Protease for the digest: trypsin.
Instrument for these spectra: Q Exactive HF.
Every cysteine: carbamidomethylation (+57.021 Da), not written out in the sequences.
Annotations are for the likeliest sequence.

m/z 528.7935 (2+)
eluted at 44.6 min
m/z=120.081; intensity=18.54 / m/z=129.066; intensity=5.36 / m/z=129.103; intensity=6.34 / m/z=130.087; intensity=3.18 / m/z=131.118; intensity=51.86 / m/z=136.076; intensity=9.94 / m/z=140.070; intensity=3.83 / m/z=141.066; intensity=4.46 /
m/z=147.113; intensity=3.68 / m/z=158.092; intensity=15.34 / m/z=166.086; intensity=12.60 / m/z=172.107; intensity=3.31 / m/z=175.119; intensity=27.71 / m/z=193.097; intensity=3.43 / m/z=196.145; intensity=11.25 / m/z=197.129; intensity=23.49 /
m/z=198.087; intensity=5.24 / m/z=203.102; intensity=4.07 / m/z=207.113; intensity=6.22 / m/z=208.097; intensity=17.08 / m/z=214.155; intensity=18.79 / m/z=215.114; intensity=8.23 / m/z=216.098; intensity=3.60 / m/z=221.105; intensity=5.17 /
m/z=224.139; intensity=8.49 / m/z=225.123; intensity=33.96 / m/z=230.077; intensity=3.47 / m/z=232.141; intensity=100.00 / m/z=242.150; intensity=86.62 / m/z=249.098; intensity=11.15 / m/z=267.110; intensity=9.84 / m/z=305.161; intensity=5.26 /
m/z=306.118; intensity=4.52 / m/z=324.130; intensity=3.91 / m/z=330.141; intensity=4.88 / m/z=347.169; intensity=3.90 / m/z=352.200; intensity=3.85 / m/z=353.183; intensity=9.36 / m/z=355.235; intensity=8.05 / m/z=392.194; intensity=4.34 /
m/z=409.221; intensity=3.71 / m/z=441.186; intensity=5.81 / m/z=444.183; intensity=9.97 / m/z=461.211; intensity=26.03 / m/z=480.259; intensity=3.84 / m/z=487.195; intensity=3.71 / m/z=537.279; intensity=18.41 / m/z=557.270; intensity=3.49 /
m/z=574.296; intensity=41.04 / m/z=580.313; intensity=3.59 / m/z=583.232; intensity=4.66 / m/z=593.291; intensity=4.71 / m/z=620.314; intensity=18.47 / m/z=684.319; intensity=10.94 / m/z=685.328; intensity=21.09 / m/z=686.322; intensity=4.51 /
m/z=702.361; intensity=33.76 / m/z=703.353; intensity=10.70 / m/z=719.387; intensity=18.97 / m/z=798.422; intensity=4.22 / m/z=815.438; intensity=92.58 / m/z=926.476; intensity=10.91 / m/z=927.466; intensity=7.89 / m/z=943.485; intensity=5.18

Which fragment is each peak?
175.119 [y1], 232.141 [y2], 347.169 [y3], 461.211 [y4], 574.296 [y5], 702.361 [y6], 815.438 [y7], 242.150 [b2], 355.235 [b3], 158.092 [y1-NH3], 215.114 [y2-NH3], 330.141 [y3-NH3], 444.183 [y4-NH3], 557.270 [y5-NH3], 685.328 [y6-NH3], 926.476 [y8-NH3], 224.139 [b2-H2O], 225.123 [b2-NH3], 214.155 [a2], 230.077 [int. ND]

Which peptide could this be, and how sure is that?
  IQLQINDGR: 0.99
Probable co-eluting peptide: EHGYNTVVM[Oxidation]GASFR, 3+, precursor 528.58. Ions: 267.110 [b2], 324.130 [b3], 409.221 [y3], 480.259 [y4], 487.195 [b4], 537.279 [y5], 684.319 [y6]